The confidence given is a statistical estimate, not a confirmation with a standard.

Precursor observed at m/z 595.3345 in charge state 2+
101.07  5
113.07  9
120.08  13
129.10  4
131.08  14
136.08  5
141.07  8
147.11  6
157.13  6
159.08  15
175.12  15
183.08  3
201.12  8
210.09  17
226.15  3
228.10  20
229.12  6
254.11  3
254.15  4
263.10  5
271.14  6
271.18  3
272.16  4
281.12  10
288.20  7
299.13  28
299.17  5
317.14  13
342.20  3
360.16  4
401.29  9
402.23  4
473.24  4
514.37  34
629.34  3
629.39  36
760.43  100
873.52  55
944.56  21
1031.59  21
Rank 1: GTSAIMDLLLR
Posterior probability: 99%
Formula: C51H92N14O16S
Intensity explained: 80%
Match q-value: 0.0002
Source protein: Serine/threonine-protein phosphatase 6 regulatory subunit 3-like (LOC116301048, A0A6P8IGW5)
Observed mass: 1188.654 Da
Peptide ends: one end was not made by the enzyme
Order not fixed by the main ion series: G1-T2
Annotation: 760.43 = y6; 873.52 = y7; 629.39 = y5; 514.37 = y4; 299.13 = b4-H2O; 1031.59 = y9; 944.56 = y8; 228.10 = b3-H2O; 175.12 = y1; 159.08 = b2; 131.08 = a2; 317.14 = b4; 401.29 = y3; 141.07 = b2-H2O; 201.12 = internal DL-CO; 288.20 = y2; 229.12 = internal DL; 473.24 = internal IMDL; 272.16 = internal SAI; 360.16 = internal IMD; 254.15 = internal SAI-H2O; 271.18 = y2-NH3; 342.20 = internal DLL

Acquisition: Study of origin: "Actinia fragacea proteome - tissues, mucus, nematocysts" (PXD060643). Organism: Actinia fragacea. Conditions of this sample: extract: SDT buffer protein extract, trypsin digest. Protein cleavage by trypsin. The mass spectrometer was Q Exactive HF.